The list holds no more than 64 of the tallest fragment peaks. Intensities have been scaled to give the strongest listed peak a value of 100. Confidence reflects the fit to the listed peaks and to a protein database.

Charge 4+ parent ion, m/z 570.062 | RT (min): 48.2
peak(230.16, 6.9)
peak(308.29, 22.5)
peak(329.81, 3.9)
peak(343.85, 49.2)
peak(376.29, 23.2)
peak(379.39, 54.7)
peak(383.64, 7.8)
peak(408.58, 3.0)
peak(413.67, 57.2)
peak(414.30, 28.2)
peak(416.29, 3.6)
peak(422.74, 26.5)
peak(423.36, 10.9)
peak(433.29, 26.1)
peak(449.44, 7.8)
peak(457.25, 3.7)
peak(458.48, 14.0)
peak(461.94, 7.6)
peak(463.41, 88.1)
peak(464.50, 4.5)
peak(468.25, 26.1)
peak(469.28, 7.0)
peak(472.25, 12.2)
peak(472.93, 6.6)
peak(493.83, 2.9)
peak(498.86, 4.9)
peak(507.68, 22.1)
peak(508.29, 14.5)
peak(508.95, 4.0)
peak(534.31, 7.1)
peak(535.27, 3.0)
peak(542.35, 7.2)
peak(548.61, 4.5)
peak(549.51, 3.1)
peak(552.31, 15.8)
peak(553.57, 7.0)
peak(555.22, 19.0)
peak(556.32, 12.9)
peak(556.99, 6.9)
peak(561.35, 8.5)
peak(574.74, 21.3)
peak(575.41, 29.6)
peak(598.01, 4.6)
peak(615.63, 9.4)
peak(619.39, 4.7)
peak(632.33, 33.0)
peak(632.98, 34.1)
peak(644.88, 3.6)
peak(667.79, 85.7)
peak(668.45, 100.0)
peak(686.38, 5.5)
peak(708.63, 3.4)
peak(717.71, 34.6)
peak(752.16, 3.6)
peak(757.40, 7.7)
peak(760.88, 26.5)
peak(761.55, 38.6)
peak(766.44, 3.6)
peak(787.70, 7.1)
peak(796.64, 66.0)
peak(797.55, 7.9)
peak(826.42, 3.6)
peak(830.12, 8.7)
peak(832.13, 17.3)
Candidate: (tmt)-THFAASVADPERFWGK(tmt), almost certain, 99%
Modifications: a TMT 6/10/11-plex tag on the N-terminus and a TMT 6/10/11-plex tag on K16
Calculated monoisotopic mass: 2276.2108 Da
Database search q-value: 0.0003
Protein: Acyl-CoA synthetase short-chain family member 3, mitochondrial (Acss3, Q14DH7)
Interpreted peaks:
peak(230.16, 6.9) [?]
peak(308.29, 22.5) [b3 2+]
peak(329.81, 3.9) [?]
peak(343.85, 49.2) [b4 2+]
peak(376.29, 23.2) [y1]
peak(379.39, 54.7) [b5 2+]
peak(383.64, 7.8) [?]
peak(408.58, 3.0) [?]
peak(413.67, 57.2) [?]
peak(414.30, 28.2) [?]
peak(416.29, 3.6) [?]
peak(422.74, 26.5) [b6 2+]
peak(423.36, 10.9) [?]
peak(433.29, 26.1) [y2]
peak(449.44, 7.8) [?]
peak(457.25, 3.7) [?]
peak(458.48, 14.0) [?]
peak(461.94, 7.6) [?]
peak(463.41, 88.1) [?]
peak(464.50, 4.5) [?]
peak(468.25, 26.1) [b2]
peak(469.28, 7.0) [b2 isotope]
peak(472.25, 12.2) [b7 2+]
peak(472.93, 6.6) [?]
peak(493.83, 2.9) [?]
peak(498.86, 4.9) [?]
peak(507.68, 22.1) [b8 2+ or y11 3+]
peak(508.29, 14.5) [?]
peak(508.95, 4.0) [?]
peak(534.31, 7.1) [?]
peak(535.27, 3.0) [?]
peak(542.35, 7.2) [?]
peak(548.61, 4.5) [?]
peak(549.51, 3.1) [?]
peak(552.31, 15.8) [?]
peak(553.57, 7.0) [?]
peak(555.22, 19.0) [y13 3+]
peak(556.32, 12.9) [?]
peak(556.99, 6.9) [?]
peak(561.35, 8.5) [?]
peak(574.74, 21.3) [y7 2+]
peak(575.41, 29.6) [?]
peak(598.01, 4.6) [?]
peak(615.63, 9.4) [?]
peak(619.39, 4.7) [y3]
peak(632.33, 33.0) [y8 2+]
peak(632.98, 34.1) [?]
peak(644.88, 3.6) [?]
peak(667.79, 85.7) [y9 2+]
peak(668.45, 100.0) [?]
peak(686.38, 5.5) [b4]
peak(708.63, 3.4) [?]
peak(717.71, 34.6) [y10 2+]
peak(752.16, 3.6) [?]
peak(757.40, 7.7) [b5]
peak(760.88, 26.5) [y11 2+]
peak(761.55, 38.6) [?]
peak(766.44, 3.6) [y4]
peak(787.70, 7.1) [?]
peak(796.64, 66.0) [y12 2+]
peak(797.55, 7.9) [?]
peak(826.42, 3.6) [b6-H2O]
peak(830.12, 8.7) [b13 2+]
peak(832.13, 17.3) [y13 2+]

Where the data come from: The biological source of the sample is Mus musculus. The protein sample was treated with trypsin for digestion. Spectra were recorded on LTQ Orbitrap Velos using CID fragmentation. Fragment masses are of low resolution, good to about 0.5 m/z.